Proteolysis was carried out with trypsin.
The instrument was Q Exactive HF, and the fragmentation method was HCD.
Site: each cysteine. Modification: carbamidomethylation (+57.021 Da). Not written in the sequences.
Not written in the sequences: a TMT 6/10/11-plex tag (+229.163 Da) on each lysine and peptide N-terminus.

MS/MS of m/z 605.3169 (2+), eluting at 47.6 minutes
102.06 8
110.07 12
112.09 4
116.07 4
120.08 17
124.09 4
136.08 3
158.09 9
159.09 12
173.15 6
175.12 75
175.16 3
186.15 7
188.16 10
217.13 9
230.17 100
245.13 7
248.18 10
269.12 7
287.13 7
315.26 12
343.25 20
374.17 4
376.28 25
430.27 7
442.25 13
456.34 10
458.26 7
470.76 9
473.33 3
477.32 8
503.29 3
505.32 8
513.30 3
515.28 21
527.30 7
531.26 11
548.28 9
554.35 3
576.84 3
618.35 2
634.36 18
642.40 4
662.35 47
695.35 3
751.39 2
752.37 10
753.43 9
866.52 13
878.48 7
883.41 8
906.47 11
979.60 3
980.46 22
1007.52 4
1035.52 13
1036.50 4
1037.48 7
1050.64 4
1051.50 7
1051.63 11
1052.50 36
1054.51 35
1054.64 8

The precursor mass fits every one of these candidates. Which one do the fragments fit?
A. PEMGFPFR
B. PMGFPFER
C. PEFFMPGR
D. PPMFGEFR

B. The counts of b and y ions that match are 3 for A, 10 for B, 3 for C and 3 for D.

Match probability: 99%
Interpreted peaks: 175.12 y1+; 548.28 y4+; 695.35 y5+; 752.37 y6+; 883.41 y7+; 458.26 b2+; 515.28 b3+; 662.35 b4+; 906.47 b6+; 1035.52 b7+; 158.09 y1-NH3+; 287.13 y2-NH3+; 531.26 y4-NH3+; 430.27 a2+; 634.36 a4+; 878.48 a6+; 1007.52 a7+; 374.17 internal PFE; 102.06 imm E; 112.09 imm R-NH3; 120.08 imm F; 230.17 whole tag